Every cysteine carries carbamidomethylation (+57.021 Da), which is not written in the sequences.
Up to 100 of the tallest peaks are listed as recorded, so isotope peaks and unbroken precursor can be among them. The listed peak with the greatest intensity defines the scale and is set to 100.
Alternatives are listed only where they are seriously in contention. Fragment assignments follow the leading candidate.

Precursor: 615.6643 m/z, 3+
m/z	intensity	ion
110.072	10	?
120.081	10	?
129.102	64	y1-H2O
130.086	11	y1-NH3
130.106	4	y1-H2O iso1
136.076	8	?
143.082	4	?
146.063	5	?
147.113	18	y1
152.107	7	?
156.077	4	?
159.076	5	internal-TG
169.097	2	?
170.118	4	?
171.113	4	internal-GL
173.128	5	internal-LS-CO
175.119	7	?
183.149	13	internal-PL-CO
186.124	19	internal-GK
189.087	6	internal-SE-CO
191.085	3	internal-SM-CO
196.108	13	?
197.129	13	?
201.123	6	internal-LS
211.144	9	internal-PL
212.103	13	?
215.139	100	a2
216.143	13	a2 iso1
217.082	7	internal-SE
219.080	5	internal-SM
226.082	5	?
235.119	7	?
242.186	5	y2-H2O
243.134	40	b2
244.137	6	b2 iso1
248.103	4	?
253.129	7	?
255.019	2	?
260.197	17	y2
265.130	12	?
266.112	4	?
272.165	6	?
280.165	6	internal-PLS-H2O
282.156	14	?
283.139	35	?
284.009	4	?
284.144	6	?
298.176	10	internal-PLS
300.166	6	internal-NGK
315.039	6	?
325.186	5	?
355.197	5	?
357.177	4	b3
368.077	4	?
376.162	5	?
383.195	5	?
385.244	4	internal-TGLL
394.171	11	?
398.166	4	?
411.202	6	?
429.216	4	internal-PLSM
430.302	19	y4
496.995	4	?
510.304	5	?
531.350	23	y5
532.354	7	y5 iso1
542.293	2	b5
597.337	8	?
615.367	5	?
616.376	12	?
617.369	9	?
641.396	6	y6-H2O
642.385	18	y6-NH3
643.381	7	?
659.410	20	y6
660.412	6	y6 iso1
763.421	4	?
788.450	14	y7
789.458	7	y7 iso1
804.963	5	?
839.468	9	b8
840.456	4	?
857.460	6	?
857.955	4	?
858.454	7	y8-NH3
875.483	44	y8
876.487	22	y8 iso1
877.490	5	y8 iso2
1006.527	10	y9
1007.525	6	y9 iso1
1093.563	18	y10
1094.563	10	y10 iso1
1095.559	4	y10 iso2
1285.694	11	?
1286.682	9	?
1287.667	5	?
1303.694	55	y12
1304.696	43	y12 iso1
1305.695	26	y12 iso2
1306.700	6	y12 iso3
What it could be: {"LENGKPLSMSEQTGLLK": "99%"}
Formula: C79H137N21O27S | Theoretical neutral mass: 1843.9713 Da | Explained intensity: 69% | Bonds covered: 12 of 16 | Source protein: Zinc finger E-box-binding homeobox 2 (ZEB2, O60315) | Location: 373-389 | Stretches of unproven order: L1-E2, G4-K5, P6-L7, G14-L15

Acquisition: In terms of species, the sample is from Homo sapiens. The sample was digested using trypsin. Dissociation method: HCD.